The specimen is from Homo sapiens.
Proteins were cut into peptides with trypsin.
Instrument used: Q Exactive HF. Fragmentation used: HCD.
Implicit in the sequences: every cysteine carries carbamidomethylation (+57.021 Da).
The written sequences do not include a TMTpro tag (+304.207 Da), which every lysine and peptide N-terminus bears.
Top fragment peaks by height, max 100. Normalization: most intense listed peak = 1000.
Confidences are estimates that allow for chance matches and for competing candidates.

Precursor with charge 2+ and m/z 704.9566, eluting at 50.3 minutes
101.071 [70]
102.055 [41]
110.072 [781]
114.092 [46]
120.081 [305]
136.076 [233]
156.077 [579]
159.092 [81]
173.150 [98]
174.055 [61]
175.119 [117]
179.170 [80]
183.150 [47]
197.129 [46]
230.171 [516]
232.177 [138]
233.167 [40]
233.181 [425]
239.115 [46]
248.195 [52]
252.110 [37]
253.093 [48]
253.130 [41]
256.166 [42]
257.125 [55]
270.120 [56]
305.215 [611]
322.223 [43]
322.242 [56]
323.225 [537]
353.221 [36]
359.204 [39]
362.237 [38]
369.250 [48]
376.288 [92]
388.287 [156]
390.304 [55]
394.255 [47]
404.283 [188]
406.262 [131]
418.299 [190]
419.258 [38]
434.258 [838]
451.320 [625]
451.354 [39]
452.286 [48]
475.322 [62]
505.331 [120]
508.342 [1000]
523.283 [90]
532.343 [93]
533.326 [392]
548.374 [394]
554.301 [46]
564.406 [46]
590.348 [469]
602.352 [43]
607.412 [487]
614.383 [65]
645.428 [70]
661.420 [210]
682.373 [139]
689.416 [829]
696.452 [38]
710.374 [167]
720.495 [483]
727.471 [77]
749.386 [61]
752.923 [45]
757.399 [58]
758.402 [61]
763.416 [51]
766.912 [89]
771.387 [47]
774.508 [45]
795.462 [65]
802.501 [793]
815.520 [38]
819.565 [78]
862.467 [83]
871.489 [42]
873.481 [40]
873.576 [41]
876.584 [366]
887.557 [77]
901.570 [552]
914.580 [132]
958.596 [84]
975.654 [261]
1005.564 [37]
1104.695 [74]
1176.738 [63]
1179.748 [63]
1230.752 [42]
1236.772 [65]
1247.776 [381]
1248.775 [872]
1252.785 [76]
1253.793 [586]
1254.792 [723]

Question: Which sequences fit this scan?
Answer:
1. EVGVLVGK - 0.99

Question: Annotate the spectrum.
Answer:
y1	451.320
y2	508.342
y3	607.412
y4	720.495
y5	819.565
y6	876.584
y7	975.654
b1	434.258
b2	533.326
b3	590.348
b4	689.416
b5	802.501
b6	901.570
b7	958.596
a1	406.262
a2	505.331
a4	661.420
a5	774.508
a6	873.576
VGV internal	256.166
VGVL internal	369.250
immonium E	102.055
cleaved tag	305.215

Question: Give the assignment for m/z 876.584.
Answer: The peak at m/z 876.584 comes from y6, that is, the last 6 residues (GVLVGK), charge 1+.

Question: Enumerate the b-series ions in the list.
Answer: b1, b2, b3, b4, b5, b6 and b7.